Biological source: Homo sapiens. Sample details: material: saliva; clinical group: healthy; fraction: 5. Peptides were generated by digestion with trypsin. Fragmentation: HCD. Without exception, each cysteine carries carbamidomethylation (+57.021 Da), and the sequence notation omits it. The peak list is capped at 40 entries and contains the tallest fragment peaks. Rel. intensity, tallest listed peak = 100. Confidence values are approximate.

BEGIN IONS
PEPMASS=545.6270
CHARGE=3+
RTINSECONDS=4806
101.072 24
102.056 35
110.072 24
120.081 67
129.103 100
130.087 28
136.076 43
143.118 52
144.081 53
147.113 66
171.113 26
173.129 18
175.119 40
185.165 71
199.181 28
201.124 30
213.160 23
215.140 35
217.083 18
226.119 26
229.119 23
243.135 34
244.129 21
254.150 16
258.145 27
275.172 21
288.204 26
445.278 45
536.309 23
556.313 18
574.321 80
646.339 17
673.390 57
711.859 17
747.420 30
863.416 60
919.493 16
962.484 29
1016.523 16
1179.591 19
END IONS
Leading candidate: VLDKYEDVVQ(+0.98)GLQK
Estimated probability: 99%
Modifications: deamidation on Q10; Elemental formula: C73H119N17O25; Calculated monoisotopic mass: 1633.8563 Da; Share of listed intensity explained: 65%; Protein match: Periplakin (PPL, O60437); Location: 370-383; Taxon: Homo sapiens
Peak annotations:
101.072: imm(Q)
102.056: imm(E)
129.103: y1-H2O
130.087: y1-NH3
136.076: imm(Y)
143.118: internal-GL-CO
147.113: y1
171.113: internal-GL
185.165: a2
201.124: internal-LD-CO
213.160: b2
229.119: internal-LD
244.129: internal-DK
258.145: y2-NH3
275.172: y2
445.278: y4
574.321: y5
673.390: y6
711.859: y12++
863.416: b7
962.484: b8
1016.523: y9
1179.591: y10